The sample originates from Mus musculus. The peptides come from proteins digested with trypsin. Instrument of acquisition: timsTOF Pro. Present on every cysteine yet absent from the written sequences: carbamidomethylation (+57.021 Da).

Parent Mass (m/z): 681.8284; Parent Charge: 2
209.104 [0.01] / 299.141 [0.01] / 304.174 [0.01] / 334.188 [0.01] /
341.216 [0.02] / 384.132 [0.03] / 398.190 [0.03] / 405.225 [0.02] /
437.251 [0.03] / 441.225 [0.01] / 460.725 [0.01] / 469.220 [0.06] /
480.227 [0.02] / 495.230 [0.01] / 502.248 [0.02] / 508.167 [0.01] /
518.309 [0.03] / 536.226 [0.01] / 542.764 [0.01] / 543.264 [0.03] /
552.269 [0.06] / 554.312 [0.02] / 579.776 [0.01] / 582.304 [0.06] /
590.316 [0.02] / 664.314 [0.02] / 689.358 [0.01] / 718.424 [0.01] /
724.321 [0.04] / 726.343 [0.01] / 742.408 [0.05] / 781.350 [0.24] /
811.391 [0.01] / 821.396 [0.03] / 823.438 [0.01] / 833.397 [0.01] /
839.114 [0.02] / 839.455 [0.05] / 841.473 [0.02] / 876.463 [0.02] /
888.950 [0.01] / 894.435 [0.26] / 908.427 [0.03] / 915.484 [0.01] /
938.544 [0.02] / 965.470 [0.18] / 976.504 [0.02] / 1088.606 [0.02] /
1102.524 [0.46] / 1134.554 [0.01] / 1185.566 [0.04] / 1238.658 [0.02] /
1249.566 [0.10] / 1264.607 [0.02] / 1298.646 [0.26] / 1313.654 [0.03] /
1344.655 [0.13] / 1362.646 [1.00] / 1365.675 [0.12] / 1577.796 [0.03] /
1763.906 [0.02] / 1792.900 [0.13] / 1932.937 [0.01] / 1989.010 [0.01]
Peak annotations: y3 = 437.251; y4 = 552.269; y6 = 724.321; y7 = 781.350; y8 = 894.435; y9 = 965.470; y10 = 1102.524; y11 = 1249.566; b3 = 398.190; b4 = 469.220; b5 = 582.304; b8 = 811.391; y10-H2O²⁺ = 542.764; y10-NH3²⁺ = 543.264; y11-CH4SO = 1185.566; b3-CH4SO = 334.188; b4-CH4SO = 405.225; b5-CH4SO = 518.309; b10-H2O²⁺ = 536.226; a4 = 441.225; a5 = 554.312; parent = 1362.646
Match: LM[Oxidation]HAIGGDDYVR - 99%
Modifications: oxidation on M2; Formula: C58H91N17O19S; Monoisotopic mass: 1361.6398 Da; Error: +1.8 ppm; Intensity explained: 67%; Backbone bonds with an ion: 8 of 11; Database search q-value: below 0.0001; Protein: Prenylcysteine oxidase 1 (Pcyox1, Q9CQF9); Observed mass: 1361.642 Da; Residues whose order the peaks leave open: G7-D8, Y10-R12